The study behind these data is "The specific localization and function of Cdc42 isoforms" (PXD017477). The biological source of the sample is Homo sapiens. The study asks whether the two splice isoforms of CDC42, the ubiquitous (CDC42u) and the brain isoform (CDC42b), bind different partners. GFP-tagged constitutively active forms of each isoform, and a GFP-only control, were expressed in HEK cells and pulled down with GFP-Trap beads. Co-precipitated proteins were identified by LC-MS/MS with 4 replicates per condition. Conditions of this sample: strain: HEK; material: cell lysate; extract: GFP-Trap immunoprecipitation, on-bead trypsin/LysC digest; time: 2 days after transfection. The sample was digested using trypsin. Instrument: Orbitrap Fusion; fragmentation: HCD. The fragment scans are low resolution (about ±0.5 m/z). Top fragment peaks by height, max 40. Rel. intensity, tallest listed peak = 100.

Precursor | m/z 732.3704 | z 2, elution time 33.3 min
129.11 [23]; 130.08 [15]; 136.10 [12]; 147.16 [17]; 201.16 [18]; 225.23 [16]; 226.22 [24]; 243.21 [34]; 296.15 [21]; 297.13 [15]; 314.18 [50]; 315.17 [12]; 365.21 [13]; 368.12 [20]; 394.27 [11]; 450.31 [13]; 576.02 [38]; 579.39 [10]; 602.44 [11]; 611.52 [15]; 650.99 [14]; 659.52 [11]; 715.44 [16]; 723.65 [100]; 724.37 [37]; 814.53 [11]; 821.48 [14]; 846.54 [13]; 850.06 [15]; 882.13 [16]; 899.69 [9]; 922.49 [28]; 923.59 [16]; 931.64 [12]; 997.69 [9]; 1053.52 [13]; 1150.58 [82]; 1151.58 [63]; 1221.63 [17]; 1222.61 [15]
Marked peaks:
- y1, 147.16
- y3, 450.31
- y4, 579.39
- y6, 821.48
- y7, 922.49
- y8, 1053.52
- y9, 1150.58
- y9^2, 576.02
- y10, 1221.63
- y10^2, 611.52
- b2, 243.21
- b3, 314.18
- y1-H2O, 129.11
- y10-H2O^2, 602.44
- b2-H2O, 225.23
- b2-NH3, 226.22
- b3-H2O, 296.15
- b4-NH3, 394.27
- b11^2 or y11-H2O^2, 659.52
- p-H2O^2, 723.65
- y7 M+1, 923.59
- y9 M+1, 1151.58
- y10 M+1, 1222.61
Likeliest peptide: QNAPMTLEEFRK - 0.99
Calculated monoisotopic mass: 1462.7238 Da; Bond coverage: 8 of 11; Source protein: Golgi-specific brefeldin A-resistance guanine nucleotide exchange factor 1 (GBF1, Q92538); Protein positions: 846-857; Order taken from the database: Q1-N2, L7-E8, F10-R11